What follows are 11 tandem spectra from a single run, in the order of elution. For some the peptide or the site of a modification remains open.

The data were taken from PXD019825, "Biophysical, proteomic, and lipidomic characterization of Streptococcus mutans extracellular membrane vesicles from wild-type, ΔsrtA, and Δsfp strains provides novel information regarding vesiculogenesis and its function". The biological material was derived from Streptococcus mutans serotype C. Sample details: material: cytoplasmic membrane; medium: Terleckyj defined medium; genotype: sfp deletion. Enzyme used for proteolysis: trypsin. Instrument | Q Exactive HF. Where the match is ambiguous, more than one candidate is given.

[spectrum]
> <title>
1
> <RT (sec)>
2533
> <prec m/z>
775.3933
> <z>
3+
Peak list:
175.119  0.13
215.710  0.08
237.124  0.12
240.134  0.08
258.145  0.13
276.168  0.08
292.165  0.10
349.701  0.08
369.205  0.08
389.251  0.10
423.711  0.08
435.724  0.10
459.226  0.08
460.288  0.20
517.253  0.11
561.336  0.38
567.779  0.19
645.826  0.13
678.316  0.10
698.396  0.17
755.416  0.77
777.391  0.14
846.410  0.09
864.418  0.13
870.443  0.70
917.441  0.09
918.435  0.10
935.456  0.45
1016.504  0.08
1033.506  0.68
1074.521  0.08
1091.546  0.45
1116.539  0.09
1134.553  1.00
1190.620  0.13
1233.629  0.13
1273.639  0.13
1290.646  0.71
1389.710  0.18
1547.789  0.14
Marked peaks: no assignments
Best hit: none found
Precursor neutral mass: 2323.158 Da

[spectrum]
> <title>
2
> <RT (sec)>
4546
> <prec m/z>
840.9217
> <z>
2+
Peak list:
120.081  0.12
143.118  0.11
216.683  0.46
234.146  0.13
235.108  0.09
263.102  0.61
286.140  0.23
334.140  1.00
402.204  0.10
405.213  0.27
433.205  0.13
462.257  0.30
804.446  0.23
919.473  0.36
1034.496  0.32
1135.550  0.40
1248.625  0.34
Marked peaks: no assignments
Best hit: no peptide assigned
Precursor neutral mass: 1679.829 Da

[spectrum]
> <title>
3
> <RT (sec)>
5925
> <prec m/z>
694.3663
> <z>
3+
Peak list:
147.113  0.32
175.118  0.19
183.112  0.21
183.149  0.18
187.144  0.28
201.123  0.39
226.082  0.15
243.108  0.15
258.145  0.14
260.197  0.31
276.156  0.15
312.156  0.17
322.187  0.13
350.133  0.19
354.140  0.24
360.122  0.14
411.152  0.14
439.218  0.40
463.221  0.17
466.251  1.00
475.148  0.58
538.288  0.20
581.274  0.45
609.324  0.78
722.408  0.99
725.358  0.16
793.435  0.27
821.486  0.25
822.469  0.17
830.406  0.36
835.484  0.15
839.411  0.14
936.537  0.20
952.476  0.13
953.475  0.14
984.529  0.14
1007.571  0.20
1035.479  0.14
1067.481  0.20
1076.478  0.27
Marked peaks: {"722.41": "y6", "609.32": "y5", "147.11": "y1", "260.20": "y2", "354.14": "b3-17", "350.13": "int YAD", "463.22": "int IYAD", "226.08": "b2-17", "243.11": "b2", "953.48": "b8-17+i", "952.48": "b8-17"}
Best hit: QNQLDKLEQYVIYADIK
Certainty: good
Other candidates: none
Elemental formula: C94H149N23O30; Cleavages seen: 5 of 16; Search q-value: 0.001; Precursor neutral mass: 2080.077 Da; Residues the ladder does not order: Q1-N2, Q3-V11, Y13-D15

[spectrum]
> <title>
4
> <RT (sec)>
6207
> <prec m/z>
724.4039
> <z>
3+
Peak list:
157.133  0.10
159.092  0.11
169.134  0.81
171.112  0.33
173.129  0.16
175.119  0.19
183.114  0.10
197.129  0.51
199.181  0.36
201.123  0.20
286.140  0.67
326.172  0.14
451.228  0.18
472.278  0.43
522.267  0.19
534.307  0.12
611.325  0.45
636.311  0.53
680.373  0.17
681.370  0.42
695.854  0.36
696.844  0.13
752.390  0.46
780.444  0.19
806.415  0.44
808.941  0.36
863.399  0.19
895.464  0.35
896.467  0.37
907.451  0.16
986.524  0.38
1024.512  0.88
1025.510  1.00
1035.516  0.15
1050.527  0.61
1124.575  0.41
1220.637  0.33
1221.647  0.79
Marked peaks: no assignments
Best hit: no peptide assigned
Precursor neutral mass: 2170.190 Da

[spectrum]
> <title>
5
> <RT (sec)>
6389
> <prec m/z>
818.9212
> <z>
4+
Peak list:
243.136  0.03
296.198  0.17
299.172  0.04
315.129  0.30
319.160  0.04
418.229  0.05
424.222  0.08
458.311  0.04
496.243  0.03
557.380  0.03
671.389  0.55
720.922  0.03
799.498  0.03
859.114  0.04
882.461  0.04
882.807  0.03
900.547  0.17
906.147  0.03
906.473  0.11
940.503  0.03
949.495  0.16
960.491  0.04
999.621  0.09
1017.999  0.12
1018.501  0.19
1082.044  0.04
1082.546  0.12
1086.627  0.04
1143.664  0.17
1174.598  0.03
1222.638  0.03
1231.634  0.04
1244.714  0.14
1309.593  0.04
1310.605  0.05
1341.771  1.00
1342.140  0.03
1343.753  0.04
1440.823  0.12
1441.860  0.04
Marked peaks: no assignments
Best hit: unknown
Precursor neutral mass: 3271.656 Da

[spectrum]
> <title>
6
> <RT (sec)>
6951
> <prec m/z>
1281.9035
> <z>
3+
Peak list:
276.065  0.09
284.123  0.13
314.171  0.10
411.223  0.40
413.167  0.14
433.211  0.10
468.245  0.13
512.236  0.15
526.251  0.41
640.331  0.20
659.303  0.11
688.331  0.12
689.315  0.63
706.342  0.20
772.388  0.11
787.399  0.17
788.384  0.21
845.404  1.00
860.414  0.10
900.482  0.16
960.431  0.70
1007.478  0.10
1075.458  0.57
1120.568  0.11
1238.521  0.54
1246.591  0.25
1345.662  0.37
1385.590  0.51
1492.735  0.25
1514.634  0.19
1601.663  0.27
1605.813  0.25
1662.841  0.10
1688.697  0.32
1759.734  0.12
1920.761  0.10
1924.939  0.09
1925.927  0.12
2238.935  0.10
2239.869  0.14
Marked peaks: no assignments
Best hit: no reliable match
Precursor neutral mass: 3842.689 Da

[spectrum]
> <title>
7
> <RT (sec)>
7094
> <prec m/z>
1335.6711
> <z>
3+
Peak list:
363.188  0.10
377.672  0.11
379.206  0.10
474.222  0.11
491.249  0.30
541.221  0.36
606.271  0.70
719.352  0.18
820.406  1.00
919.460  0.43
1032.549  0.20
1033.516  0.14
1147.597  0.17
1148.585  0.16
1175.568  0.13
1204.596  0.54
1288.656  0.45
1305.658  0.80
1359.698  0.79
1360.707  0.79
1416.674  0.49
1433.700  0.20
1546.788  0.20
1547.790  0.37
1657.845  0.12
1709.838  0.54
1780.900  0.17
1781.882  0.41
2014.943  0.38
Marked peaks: no assignments
Best hit: none found
Precursor neutral mass: 4003.991 Da

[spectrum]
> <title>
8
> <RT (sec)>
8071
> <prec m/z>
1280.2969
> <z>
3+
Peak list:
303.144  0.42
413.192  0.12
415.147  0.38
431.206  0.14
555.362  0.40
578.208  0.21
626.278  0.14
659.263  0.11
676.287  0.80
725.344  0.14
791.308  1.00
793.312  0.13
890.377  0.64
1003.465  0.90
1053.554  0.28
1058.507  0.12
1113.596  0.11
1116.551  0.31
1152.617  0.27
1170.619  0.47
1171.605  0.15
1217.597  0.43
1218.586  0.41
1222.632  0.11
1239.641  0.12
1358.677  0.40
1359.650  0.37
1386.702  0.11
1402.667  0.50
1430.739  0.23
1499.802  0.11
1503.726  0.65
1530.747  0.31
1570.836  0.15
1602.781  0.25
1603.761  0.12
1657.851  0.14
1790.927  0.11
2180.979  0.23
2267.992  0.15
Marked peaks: no assignments
Best hit: unknown
Precursor neutral mass: 3837.869 Da
Part of the spectrum fits: KAAEESEEALTEALTGADMVFITAGMGGGSGTGAAPVIAR, charge 3, m/z 1279.63; its peaks: y5 555.36, b10 1058.51, y13 1113.60, y14 1170.62, y16 1358.68, y20 1790.93

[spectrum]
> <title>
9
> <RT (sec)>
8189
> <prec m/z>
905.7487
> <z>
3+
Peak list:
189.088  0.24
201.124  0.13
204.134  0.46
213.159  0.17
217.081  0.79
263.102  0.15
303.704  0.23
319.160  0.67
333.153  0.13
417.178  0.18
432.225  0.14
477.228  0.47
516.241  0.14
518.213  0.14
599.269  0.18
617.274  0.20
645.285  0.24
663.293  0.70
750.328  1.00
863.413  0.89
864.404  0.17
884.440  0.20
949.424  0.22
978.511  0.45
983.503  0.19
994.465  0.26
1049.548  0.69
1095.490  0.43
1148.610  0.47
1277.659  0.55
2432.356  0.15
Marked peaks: no assignments
Best hit: no reliable match
Precursor neutral mass: 2714.224 Da

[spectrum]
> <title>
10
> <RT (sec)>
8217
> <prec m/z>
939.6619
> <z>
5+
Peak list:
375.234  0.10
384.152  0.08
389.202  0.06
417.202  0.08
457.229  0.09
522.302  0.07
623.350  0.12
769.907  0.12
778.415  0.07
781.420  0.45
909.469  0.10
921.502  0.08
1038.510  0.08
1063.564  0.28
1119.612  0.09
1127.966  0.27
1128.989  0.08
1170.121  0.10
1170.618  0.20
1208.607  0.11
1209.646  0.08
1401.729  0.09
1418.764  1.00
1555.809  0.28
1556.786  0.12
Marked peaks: no assignments
Best hit: unknown
Precursor neutral mass: 4693.273 Da

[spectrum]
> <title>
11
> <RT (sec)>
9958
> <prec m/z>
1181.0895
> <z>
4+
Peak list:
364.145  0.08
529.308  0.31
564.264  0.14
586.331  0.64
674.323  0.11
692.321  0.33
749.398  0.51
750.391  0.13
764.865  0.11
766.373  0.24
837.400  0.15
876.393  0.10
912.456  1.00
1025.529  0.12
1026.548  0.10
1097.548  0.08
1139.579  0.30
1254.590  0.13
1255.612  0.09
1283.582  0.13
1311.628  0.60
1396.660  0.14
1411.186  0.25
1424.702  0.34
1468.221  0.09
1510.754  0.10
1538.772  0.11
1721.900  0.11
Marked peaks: no assignments
Best hit: no reliable match
Precursor neutral mass: 4720.329 Da